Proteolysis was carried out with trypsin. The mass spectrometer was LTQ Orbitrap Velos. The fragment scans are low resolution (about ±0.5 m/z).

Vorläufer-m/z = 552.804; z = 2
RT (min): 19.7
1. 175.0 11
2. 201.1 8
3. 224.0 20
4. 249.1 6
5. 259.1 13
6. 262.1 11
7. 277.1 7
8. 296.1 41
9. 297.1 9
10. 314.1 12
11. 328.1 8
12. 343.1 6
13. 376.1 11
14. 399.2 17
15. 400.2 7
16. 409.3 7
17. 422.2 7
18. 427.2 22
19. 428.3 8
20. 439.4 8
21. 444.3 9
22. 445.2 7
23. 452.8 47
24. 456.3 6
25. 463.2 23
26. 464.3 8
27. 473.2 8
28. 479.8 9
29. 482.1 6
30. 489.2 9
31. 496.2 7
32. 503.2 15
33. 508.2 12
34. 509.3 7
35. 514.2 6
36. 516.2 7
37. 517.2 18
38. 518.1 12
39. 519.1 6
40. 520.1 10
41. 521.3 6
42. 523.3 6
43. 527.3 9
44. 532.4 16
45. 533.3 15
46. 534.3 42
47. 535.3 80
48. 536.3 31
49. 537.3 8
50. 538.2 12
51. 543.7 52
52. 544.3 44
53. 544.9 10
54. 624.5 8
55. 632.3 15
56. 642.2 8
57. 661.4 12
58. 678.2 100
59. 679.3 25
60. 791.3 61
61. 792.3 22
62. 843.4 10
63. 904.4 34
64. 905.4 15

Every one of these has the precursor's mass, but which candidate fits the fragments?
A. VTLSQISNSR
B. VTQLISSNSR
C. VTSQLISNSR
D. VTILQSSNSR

D: VTILQSSNSR. Per candidate, the matched b and y ions number 12 for A, 10 for B, 11 for C and 14 for D.

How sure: 99%
Ions assigned: y1 = 175.0 | b2 = 201.1 | y2 = 262.1 | b3-H2O = 296.1 | b3 = 314.1 | y3 = 376.1 | a4 = 399.2 | b4-H2O = 409.3 | b4 = 427.2 | b4 M+1 = 428.3 | y8 2+ = 452.8 | y4 = 463.2 | y4 M+1 = 464.3 | y9 2+ = 503.2 | a5 = 527.3 | b5-NH3 = 538.2 | p-H2O 2+ = 543.7 | b6 = 642.2 | y6 = 678.2 | y6 M+1 = 679.3 | y7 = 791.3 | y7 M+1 = 792.3 | b8 = 843.4 | y8 = 904.4 | y8 M+1 = 905.4